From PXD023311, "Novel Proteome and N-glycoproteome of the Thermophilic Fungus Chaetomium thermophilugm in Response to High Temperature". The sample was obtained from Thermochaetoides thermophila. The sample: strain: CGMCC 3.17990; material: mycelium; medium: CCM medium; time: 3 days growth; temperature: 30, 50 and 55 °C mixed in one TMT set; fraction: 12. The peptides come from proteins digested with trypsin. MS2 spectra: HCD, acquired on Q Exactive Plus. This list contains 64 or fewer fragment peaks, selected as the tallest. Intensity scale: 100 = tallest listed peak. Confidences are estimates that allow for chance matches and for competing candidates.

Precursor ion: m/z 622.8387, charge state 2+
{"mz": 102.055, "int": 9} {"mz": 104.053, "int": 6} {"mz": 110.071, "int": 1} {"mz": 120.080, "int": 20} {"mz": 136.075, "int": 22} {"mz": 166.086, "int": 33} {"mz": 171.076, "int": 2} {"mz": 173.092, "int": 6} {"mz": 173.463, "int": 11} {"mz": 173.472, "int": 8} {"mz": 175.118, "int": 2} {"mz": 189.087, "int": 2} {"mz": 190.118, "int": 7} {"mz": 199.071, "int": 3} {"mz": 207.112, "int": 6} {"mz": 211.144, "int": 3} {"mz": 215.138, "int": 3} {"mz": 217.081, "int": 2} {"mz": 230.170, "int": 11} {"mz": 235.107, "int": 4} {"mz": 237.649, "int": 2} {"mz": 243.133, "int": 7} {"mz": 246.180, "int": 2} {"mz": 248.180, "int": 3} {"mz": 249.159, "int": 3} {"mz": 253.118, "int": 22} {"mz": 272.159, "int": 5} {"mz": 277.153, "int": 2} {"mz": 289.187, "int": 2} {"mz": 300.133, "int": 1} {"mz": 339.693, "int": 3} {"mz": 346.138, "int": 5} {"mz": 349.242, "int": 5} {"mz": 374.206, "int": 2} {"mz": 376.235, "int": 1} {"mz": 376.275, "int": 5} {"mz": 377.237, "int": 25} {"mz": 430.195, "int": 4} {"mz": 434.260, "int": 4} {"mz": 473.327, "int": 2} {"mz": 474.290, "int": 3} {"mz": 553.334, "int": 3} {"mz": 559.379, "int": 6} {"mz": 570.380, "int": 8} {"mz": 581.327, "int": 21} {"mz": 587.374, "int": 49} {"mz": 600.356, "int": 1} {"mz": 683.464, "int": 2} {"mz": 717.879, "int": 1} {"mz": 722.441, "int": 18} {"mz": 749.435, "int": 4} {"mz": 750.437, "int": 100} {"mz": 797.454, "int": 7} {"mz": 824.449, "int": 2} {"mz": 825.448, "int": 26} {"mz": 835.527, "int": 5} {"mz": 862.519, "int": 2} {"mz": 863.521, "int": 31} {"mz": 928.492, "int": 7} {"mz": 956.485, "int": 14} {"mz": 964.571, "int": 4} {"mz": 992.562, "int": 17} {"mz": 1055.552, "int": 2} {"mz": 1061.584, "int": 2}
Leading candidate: [TMT6plex]-FPLYLESF
Posterior probability: 99%
PTMs: a TMT 6/10/11-plex tag on the N-terminus
Elemental formula: C60[13C]4H90N9[15N]O15
Monoisotopic mass: 1243.6692 Da
Backbone bonds with an ion: 7 of 7
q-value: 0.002
Taxon: Chaetomium thermophilum
Measured neutral mass: 1243.663 Da
Fragment matches: 166.09 = y1+; 253.12 = y2+; 377.24 = b1+; 474.29 = b2+; 587.37 = b3+; 750.44 = b4+; 863.52 = b5+; 992.56 = b6+; 235.11 = y2-H2O+; 1061.58 = b7-H2O+; 349.24 = a1+; 559.38 = a3+; 722.44 = a4+; 835.53 = a5+; 964.57 = a6+; 189.09 = int ES-CO; 199.07 = int ES-H2O; 211.14 = int PL; 215.14 = int LE-CO; 217.08 = int ES; 243.13 = int LE; 249.16 = int LY-CO; 277.15 = int LY; 374.21 = int PLY; 102.06 = imm. E; 120.08 = imm. F; 136.08 = imm. Y; 230.17 = whole tag